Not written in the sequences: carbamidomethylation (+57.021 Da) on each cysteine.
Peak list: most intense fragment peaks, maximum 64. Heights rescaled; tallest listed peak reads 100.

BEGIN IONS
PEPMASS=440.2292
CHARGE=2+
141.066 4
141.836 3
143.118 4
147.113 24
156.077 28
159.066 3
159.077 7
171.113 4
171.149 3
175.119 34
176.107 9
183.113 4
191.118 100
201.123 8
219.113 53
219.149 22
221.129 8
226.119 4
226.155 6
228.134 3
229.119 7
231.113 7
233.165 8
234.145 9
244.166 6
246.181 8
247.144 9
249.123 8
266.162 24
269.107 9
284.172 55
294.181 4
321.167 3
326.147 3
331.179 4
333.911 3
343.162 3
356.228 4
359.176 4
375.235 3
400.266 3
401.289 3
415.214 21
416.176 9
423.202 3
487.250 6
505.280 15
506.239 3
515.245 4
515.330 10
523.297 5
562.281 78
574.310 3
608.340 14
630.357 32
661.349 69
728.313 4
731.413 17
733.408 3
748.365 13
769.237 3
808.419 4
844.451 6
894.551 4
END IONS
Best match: AFVFMHK
Certainty: 99%
Theoretical neutral mass: 878.4473 Da
Precursor mass error: -3.9 ppm
Bond coverage: 6 of 6
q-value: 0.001
Precursor neutral mass: 878.444 Da
Order not fixed by the main ion series: none
Fragment assignments:
147.113	y(1)
191.118	a(2)
219.113	b(2)
219.149	int. FV-CO
247.144	int. FV
266.162	y(2)-H2O
269.107	int. MH
284.172	y(2)
331.179	y(5)++
415.214	y(3)
416.176	int. FMH
515.245	int. VFMH
562.281	y(4)
661.349	y(5)
808.419	y(6)

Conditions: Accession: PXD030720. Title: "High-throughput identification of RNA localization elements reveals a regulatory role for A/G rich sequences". The sample was taken from Mus musculus. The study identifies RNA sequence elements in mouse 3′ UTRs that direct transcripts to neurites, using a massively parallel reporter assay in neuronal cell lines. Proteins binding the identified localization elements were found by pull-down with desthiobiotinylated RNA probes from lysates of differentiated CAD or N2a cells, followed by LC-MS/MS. Peptides were generated by digestion with trypsin. The mass spectrometer was Q Exactive HF. Multiply charged fragments may be listed at their singly charged m/z, since the data were charge-deconvoluted.